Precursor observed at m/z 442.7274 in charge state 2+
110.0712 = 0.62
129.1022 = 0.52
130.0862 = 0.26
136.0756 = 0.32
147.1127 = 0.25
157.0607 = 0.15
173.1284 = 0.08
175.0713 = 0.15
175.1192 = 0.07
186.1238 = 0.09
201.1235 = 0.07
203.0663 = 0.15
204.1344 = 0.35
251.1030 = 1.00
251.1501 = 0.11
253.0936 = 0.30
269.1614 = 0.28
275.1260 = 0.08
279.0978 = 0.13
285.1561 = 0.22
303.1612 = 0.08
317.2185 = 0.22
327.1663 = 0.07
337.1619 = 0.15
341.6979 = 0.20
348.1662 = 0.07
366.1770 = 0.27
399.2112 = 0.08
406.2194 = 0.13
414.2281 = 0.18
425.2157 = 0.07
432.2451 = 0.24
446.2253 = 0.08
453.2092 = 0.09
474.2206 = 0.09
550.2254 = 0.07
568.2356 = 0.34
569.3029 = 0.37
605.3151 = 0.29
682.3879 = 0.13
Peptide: SDLHDIGK
Probability correct: 0.99
Mods: none | Formula: C37H61N11O14 | Mass error: +0.3 ppm | Intensity explained: 60% | Backbone bonds with an ion: 7 of 7 | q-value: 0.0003 | Residues the ladder does not order: none
Assignments: y1 at 147.1127, y2 at 204.1344, y3 at 317.2185, y4 at 432.2451, y5 at 569.3029, y5(2+) at 285.1561, y6 at 682.3879, y6(2+) at 341.6979, y7(2+) at 399.2112, b2 at 203.0663, b4 at 453.2092, b5 at 568.2356, y1-18 at 129.1022, y1-17 at 130.0862, y2-18 at 186.1238, b5-18 at 550.2254, a2 at 175.0713, a4 at 425.2157, internal LH at 251.1501, internal HD at 253.0936, internal DLH at 366.1770, immonium H at 110.0712

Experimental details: Proteolysis: trypsin. Peptides were fragmented with HCD and the spectra were recorded on Orbitrap Exploris 480.